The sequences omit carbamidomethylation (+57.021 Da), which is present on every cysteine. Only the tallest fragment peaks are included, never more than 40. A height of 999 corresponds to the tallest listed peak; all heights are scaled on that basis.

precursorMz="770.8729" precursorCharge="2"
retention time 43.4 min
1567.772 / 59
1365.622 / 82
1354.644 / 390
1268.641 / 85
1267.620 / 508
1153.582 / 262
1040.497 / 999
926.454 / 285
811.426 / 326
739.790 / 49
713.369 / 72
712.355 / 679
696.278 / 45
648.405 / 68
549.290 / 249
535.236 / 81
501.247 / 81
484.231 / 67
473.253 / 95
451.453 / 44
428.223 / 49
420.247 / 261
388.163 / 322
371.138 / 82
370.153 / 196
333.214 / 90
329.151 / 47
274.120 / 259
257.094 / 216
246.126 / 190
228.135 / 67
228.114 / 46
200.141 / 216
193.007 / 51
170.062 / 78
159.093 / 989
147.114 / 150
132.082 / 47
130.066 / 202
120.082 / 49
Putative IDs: {"WSNINDVYESSVK": 0.99}
Mods: none; Theoretical neutral mass: 1539.7205 Da; Protein: Mediator of RNA polymerase II transcription subunit 17 (MED17, Q9NVC6); Position in protein: 464-476; Protein's organism: Homo sapiens; Order not fixed by the main ion series: S11-V12
Explained peaks: 147.114 (y1), 333.214 (y3), 420.247 (y4), 549.290 (y5), 712.355 (y6), 811.426 (y7), 926.454 (y8), 1040.497 (y9), 1153.582 (y10), 1267.620 (y11), 1354.644 (y12), 274.120 (b2), 388.163 (b3), 501.247 (b4), 370.153 (b3-H2O), 371.138 (b3-NH3), 246.126 (a2), 473.253 (a4), 200.141 (NI-CO internal), 228.135 (NI internal), 159.093 (immonium W)

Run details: The sample analysed here came from Homo sapiens. Ion dissociation was performed by HCD.